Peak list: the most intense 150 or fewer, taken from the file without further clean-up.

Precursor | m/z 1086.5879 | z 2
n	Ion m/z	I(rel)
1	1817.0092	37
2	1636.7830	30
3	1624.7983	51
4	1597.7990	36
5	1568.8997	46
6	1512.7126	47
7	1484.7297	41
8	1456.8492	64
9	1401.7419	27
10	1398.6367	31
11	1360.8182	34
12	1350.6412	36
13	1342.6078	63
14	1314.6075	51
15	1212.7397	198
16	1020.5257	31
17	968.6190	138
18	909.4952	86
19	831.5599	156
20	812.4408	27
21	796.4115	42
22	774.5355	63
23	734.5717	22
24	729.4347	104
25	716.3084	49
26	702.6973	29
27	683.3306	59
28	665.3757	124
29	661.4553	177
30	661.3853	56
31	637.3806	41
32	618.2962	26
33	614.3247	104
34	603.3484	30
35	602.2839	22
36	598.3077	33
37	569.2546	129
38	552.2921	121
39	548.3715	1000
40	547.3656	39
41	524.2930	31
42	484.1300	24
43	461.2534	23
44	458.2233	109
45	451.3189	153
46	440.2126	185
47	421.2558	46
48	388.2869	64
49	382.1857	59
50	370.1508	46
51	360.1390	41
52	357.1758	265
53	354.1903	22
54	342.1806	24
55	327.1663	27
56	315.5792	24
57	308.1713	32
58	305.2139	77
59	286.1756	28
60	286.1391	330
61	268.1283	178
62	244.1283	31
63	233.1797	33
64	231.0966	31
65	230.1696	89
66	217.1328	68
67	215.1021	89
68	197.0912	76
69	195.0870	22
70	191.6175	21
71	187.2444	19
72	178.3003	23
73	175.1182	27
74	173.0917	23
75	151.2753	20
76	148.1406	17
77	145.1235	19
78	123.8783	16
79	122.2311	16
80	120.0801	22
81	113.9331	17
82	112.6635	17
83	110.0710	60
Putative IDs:
- [+42.0106]-ATAATEEPFPFHGLLPK[+304.2071] | almost certain, 99%
Formula: C96[13C]7H155N21[15N]2O28
Calculated mass: 2171.1587 Da
Intensity explained: 70%
Bond coverage: 12 of 16
Stretches of unproven order: A1-T2, P8-F9, P10-F11
Peak identities:
* 451.3189 = y1
* 548.3715 = y2
* 661.4553 = y3
* 774.5355 = y4
* 831.5599 = y5
* 968.6190 = y6
* 1212.7397 = y8
* 1456.8492 = y10
* 215.1021 = b2
* 286.1391 = b3
* 357.1758 = b4
* 458.2233 = b5
* 716.3084 = b7
* 1398.6367 = b13
* 1624.7983 = b15
* 197.0912 = b2-H2O
* 268.1283 = b3-H2O
* 440.2126 = b5-H2O
* 569.2546 = b6-H2O
* 173.0917 = internal-TA
* 195.0870 = internal-HG
* 231.0966 = internal-TE
* 244.1283 = internal-TAA
* 308.1713 = internal-HGL
* 342.1806 = internal-PFP
* 360.1390 = internal-TEE
* 382.1857 = internal-PFH
* 421.2558 = internal-HGLL
* 552.2921 = internal-PFHGL
* 665.3757 = internal-PFHGLL
* 683.3306 = internal-PFPFHG
* 110.0710 = H immonium
* 120.0801 = F immonium
* 305.2139 = intact tag

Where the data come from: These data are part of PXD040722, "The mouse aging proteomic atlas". Sample: Mus musculus. Recorded for this sample: strain: C57BL/6J; genotype: wild type; mixed in run: ages 6, 15, 24 and 30 months. The sample was digested using trypsin. Spectra from Orbitrap Fusion Lumos.